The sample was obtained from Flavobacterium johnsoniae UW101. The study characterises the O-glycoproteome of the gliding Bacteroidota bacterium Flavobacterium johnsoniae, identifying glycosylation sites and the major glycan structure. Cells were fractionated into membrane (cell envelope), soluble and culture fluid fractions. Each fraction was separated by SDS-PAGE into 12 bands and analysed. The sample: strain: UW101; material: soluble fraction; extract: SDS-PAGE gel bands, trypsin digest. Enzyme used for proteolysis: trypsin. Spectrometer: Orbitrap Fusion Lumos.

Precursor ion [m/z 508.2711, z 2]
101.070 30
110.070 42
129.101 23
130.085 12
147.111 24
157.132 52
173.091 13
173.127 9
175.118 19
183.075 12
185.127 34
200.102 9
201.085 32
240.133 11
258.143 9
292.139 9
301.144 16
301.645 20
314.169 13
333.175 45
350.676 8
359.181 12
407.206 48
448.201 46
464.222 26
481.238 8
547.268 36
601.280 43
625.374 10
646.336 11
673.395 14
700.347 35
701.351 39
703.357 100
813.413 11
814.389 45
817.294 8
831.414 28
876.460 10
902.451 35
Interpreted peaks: 147.111 y1 +K | 333.175 y3 +GE | 448.201 y4 +D | 547.268 y5 +V | 646.336 y6 +V | 703.357 y7 +G | 831.414 y8 +Q | 902.451 y9 +A | 185.127 b2 +LA | 129.101 y1-H2O | 130.085 y1-NH3 | 258.143 y2-H2O | 814.389 y8-NH3 | 407.206 y8-H2O++ | 157.132 a2 | 200.102 int. AQ | 314.169 int. VVD | 101.070 imm Q
Rank 1: LAQGVVDGEK
P(correct): 99%
Next best: none
Chemical formula: C43H74N12O16
Calculated mass: 1014.5346 Da
Error: -6.8 ppm
Matched intensity: 60%
From protein: UvrABC system protein B (uvrB, A5FHX1)
Protein positions: 22-31
Taxon: Flavobacterium johnsoniae
Residues the ladder does not order: G8-E9